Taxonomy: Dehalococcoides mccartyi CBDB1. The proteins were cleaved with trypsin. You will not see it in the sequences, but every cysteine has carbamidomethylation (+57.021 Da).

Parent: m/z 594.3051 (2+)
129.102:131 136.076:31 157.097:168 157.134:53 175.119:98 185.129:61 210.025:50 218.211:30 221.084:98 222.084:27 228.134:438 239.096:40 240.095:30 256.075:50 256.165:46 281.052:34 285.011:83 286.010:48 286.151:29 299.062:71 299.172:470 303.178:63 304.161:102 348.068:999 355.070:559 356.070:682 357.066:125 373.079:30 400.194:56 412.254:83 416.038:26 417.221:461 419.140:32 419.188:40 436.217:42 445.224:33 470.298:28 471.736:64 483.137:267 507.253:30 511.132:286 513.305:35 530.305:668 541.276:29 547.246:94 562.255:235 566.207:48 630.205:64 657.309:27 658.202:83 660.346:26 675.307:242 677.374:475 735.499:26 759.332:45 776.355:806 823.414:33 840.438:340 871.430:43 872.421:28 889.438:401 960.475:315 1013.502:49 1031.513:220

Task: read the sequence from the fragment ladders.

Precursor neutral mass is 1186.596 Da (m/z 594.3051, charge state 2+).

We read the y series from the C-terminus, starting from water plus a proton (19.018):
y1 175.119: +156.101 = R
y2 304.161: +129.042 = E
y3 419.188: +115.027 = D
y4 547.246: +128.058 = Q
y5 675.307: +128.061 = Q
y6 776.355: +101.048 = T
y7 889.438: +113.083 = L/I
y8 960.475: +71.037 = A
y9 1031.513: +71.038 = A
Going from the last y ion to the whole peptide (MH+): 156.09 = a gap that may be R, or G + V (this step gives no order)

b series read N-terminus first; origin at a proton (1.007):
b 157.097: +156.090 = a gap that may be R, or G + V (this step gives no order)
b 228.134: +71.037 = A
b 299.172: +71.038 = A
b 412.254: +113.082 = L/I
b 513.305: +101.051 = T

Together the steps give {156.090}AALTQQDER, with each open stretch written as its mass. Leu and Ile weigh the same, so both are written L.

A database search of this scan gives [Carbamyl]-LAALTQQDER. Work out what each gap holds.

[Carbamyl]-L weighs 156.090, for the gap of 156.090.
Total: 1186.594 Da calculated, 1186.596 Da from the precursor.

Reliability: 0.85
Peak labels: 175.119 = y1; 304.161 = y2; 419.188 = y3; 547.246 = y4; 675.307 = y5; 776.355 = y6; 889.438 = y7; 445.224 = y7^2+; 960.475 = y8; 1031.513 = y9; 157.097 = b1; 228.134 = b2; 299.172 = b3; 412.254 = b4; 513.305 = b5; 286.151 = y2-18; 759.332 = y6-17; 871.430 = y7-18; 436.217 = y7-18^2+; 471.736 = y8-18^2+; 507.253 = y9-18^2+; 129.102 = a1; 256.165 = AAL internal